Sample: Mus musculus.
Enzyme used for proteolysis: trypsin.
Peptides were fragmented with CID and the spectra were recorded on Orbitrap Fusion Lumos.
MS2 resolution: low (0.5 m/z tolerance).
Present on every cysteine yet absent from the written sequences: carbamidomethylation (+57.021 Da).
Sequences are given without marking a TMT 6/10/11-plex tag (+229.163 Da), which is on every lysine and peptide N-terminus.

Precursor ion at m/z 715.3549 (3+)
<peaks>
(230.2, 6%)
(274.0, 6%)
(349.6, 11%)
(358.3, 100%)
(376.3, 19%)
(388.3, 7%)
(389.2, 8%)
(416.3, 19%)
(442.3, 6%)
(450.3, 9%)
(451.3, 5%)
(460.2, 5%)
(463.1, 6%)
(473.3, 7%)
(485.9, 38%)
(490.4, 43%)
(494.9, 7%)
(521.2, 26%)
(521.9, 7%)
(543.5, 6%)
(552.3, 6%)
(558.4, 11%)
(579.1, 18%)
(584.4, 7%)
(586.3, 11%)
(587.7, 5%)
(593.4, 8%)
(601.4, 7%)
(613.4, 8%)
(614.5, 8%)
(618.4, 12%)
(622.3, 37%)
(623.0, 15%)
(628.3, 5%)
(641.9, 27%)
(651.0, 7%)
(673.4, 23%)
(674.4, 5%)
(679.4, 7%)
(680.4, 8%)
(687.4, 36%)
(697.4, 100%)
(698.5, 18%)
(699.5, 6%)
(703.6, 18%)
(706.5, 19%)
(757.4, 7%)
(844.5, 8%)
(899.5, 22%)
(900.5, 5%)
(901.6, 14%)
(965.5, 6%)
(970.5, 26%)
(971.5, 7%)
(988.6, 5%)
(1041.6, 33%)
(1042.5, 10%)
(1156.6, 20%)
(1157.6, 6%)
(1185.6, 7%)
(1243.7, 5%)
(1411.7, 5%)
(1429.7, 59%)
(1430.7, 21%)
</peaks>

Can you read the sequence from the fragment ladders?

For the precursor at m/z 715.3549 in charge state 3+, the neutral mass is 2143.043 Da.

The y-ion series, read from the C-terminus, with a start of 19.018 (water plus a proton):
y1 376.3: +357.3 = K(+229.16)
y2 490.4: +114.1 = N
y3 618.4: +128.0 = Q
y5 844.5: +226.1 = a gap, perhaps E + P, or L/I + L/I
y6 901.6: +57.1 = G
y7 988.6: +87.0 = S
Mass difference, last y ion to MH+: 1155.5 = a gap of unknown composition

In the b series, reading runs from the N-terminus and begins at a proton (1.007):
b ion 558.4: +557.4 = a gap of unknown composition
b ion 673.4: +115.0 = D
b ion 899.5: +226.1 = a gap, perhaps E + P, or L/I + L/I
b ion 970.5: +71.0 = A
b ion 1041.6: +71.1 = A
b ion 1156.6: +115.0 = D
b ion 1243.7: +87.1 = S
b ion 1429.7: +186.0 = a gap, perhaps W, or A + D, or E + G, or S + V

b 1429.7 plus y 844.5 differs from the neutral mass plus two protons by 129.1 = E
b 1429.7 plus y 618.4 differs from the neutral mass plus two protons by 97.0 = P

Result: [557.4]D[226.1]AADSGEPQNK, incomplete where a mass is shown.

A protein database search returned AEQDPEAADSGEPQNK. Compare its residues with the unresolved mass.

557.4 = [TMT6plex]-AEQ (calculated 557.301)
226.1 = PE (calculated 226.095)
Peptide mass: 2143.044 Da (calculated).

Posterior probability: 99%
Ions assigned: y1-H2O or y4++ = 358.3, y1 = 376.3, b6++ = 450.3, y2-NH3 = 473.3, b7++ = 485.9, y2 = 490.4, y7++ = 494.9, b8++ = 521.2, y8-H2O++ = 543.5, y8++ = 552.3, b3 = 558.4, b9++ or y9-H2O++ = 579.1, y3-NH3 = 601.4, b10-H2O++ = 613.4, y3 = 618.4, b10++ = 622.3, b11-H2O++ = 641.9, b11++ = 651.0, b4 = 673.4, b4 iso1 = 674.4, y11++ = 687.4, y4-H2O = 697.4, b12-H2O++ = 706.5, y5 = 844.5, b6 = 899.5, b6 iso1 = 900.5, y6 = 901.6, b7 = 970.5, b7 iso1 = 971.5, y7 = 988.6, b8 = 1041.6, b8 iso1 = 1042.5, b9 = 1156.6, b10 = 1243.7, b12-H2O = 1411.7, b12 = 1429.7, b12 iso1 = 1430.7